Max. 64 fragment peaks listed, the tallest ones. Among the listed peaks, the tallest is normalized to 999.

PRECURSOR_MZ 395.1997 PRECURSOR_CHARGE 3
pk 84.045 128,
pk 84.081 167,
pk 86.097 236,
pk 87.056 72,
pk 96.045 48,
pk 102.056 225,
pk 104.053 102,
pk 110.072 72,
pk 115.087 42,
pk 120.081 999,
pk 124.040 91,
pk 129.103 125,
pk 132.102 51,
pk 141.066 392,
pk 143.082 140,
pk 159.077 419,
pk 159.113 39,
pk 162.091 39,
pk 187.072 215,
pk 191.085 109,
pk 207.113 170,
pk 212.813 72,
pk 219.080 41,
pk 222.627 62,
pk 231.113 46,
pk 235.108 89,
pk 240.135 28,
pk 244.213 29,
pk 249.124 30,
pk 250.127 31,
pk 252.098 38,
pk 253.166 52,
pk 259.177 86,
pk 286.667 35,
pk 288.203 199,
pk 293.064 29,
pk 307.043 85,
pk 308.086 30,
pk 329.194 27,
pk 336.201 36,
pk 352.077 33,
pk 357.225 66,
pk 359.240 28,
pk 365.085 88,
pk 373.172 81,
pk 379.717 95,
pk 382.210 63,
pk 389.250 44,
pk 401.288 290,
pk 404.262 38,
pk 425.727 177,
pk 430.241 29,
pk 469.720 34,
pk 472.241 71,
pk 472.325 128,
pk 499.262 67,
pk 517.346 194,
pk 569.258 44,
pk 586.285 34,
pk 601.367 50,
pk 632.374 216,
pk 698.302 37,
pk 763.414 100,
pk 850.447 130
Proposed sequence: GEFSMDLRTK
Posterior probability: 0.99
Lower-ranked matches: none in contention
Modifications: none
Formula: C50H82N14O17S
Calculated mass: 1182.5703 Da
Error: +5.9 ppm
Backbone bonds with an ion: 6 of 9
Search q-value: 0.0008
Species: Homo sapiens
Identified fragments:
84.045 → imm E-H2O
84.081 → imm K-NH3
86.097 → imm L/I
102.056 → imm E
104.053 → imm M
120.081 → imm F
129.103 → y(1)-H2O
159.077 → a(2)
187.072 → b(2)
191.085 → int(SM-CO)
207.113 → int(FS-CO)
219.080 → int(SM)
235.108 → int(FS)
259.177 → y(4)++
382.210 → y(6)++
404.262 → y(3)
425.727 → y(7)++
499.262 → y(8)++
517.346 → y(4)
632.374 → y(5)
763.414 → y(6)
850.447 → y(7)

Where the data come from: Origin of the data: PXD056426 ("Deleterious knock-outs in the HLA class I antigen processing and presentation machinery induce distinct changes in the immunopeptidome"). Sampled organism(s): Homo sapiens. Sample details: strain: HAP1; material: cultured cells; extract: HLA class I immunopeptides (W6/32 immunoprecipitation). No protease step here; the peptides were measured undigested. Fragmentation: HCD; instrument: Q Exactive HF.